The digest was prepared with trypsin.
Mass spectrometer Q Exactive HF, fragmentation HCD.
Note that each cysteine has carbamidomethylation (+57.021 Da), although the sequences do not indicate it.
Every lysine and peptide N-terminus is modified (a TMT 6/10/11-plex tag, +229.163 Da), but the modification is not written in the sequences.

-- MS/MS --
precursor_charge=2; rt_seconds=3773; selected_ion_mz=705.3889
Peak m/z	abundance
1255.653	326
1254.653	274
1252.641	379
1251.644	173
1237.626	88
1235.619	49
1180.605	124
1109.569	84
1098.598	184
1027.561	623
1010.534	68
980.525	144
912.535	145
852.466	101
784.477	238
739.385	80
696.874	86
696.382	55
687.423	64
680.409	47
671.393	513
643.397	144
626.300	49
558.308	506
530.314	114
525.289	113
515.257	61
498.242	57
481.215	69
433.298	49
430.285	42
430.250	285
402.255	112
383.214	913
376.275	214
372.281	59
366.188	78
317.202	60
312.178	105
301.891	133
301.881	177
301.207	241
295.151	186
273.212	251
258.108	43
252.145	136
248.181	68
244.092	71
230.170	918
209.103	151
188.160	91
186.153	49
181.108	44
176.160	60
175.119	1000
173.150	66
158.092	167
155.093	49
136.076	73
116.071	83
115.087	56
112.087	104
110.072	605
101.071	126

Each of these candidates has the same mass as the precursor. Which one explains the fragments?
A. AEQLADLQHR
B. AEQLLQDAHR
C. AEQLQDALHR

Answer: B

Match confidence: secure, 99%
Labelled peaks: 101.071: Q immonium, 110.072: H immonium, 112.087: R-NH3 immonium, 158.092: y1-NH3, 175.119: y1, 181.108: AH-CO internal, 209.103: AH internal, 230.170: whole tag, 244.092: QD internal, 258.108: EQ internal, 273.212: a1, 295.151: y2-NH3, 301.207: b1, 312.178: y2, 366.188: y3-NH3, 383.214: y3, 402.255: a2, 430.250: b2, 481.215: y4-NH3, 498.242: y4, 530.314: a3, 558.308: b3, 626.300: y5, 643.397: a4, 671.393: b4, 696.382: parent-H2O^2+, 696.874: parent-NH3^2+, 739.385: y6, 784.477: b5, 852.466: y7, 912.535: b6, 980.525: y8, 1010.534: b7-NH3, 1027.561: b7, 1098.598: b8, 1109.569: y9